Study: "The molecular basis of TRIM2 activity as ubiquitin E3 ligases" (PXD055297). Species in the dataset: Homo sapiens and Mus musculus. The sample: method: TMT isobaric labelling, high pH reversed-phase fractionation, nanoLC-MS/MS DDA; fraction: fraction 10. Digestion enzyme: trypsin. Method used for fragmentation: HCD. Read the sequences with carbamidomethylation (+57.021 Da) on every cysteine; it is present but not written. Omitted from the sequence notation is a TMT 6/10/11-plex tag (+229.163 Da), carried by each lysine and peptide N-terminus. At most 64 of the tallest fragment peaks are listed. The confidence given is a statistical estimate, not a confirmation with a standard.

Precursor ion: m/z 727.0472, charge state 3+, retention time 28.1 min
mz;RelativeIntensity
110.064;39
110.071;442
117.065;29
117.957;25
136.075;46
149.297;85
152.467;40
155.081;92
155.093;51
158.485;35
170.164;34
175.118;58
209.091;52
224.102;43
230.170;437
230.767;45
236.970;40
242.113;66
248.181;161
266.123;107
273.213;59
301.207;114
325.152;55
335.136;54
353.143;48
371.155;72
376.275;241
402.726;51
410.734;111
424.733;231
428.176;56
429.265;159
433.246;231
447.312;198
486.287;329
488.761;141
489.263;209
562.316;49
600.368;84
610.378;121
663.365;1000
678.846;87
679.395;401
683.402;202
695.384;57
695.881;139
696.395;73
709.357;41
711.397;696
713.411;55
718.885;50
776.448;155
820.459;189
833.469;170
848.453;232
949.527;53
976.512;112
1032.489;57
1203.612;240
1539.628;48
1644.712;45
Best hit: AQGPQHQPGSEGPS(-h2o)YAK
Assignment confidence: 0.90
Modified residues: dehydration on S14; Monoisotopic mass: 2178.1224 Da; Error: -1.2 ppm; Cleavages seen: 12 of 16; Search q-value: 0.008; From protein: Mitochondrial import inner membrane translocase subunit TIM50 (Timm50, Q9D880); Location: 48-64; Order taken from the database: P4-Q5, P8-E11
Assigned peaks:
376.275,y1+
447.312,y2+
610.378,y3+
679.395,y4+
776.448,y5+
833.469,y6+
1203.612,y10+
301.207,b1+
429.265,b2+
486.287,b3+
711.397,b5+
848.453,b6+
424.733,b6++
976.512,b7+
488.761,b7++
273.213,a1+
683.402,a5+
820.459,a6+
155.081,internal-GP
224.102,internal-GPS(-h2o)
242.113,internal-PGS
266.123,internal-QH
353.143,internal-EGPS(-h2o)
371.155,internal-PGSE
428.176,internal-PGSEG
110.071,Imm-H
136.075,Imm-Y
230.170,tag ion